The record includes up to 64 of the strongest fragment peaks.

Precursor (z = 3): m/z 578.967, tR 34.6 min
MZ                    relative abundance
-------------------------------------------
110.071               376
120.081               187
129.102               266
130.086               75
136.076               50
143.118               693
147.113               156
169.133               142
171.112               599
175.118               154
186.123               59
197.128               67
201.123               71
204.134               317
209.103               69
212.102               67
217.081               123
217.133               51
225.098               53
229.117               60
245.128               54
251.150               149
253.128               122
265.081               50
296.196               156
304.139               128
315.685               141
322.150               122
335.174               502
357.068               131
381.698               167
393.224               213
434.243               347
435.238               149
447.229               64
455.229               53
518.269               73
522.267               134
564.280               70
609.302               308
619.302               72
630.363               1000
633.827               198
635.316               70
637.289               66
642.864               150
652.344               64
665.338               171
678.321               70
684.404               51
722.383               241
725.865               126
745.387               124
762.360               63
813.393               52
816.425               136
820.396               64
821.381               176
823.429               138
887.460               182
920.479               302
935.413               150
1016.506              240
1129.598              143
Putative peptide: VANPSHLEAADPVVMGK
Estimated confidence: confident, 99%
Other possibilities: n/a
PTMs: none
Chemical formula: C75H123N21O24S
Monoisotopic mass: 1733.8771 Da
Matched intensity: 63%
Bonds covered: 13 of 16
Residues the ladder does not order: V1-A2, P4-S5, P12-V13
Identified fragments: 630.363 = y6; 143.118 = a2; 171.112 = b2; 335.174 = y3; 110.071 = H immonium; 434.243 = y4; 204.134 = y2; 129.102 = y1-H2O; 1016.506 = y10; 633.827 = y12++; 887.460 = y9; 147.113 = y1; 296.196 = int. PVV; 251.150 = int. HL; 1129.598 = y11; 169.133 = int. PV-CO; 315.685 = y6++; 816.425 = y8; 522.267 = y15+++; 304.139 = int. PSH-H2O; 725.865 = y14++; 745.387 = y7; 322.150 = int. PSH; 130.086 = y1-NH3; 564.280 = int. PSHLE; 635.316 = int. PSHLEA; 212.102 = int. NP; 197.128 = int. PV; 186.123 = y2-H2O; 225.098 = int. SH

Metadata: This one is from Homo sapiens. Fragmentation method: HCD.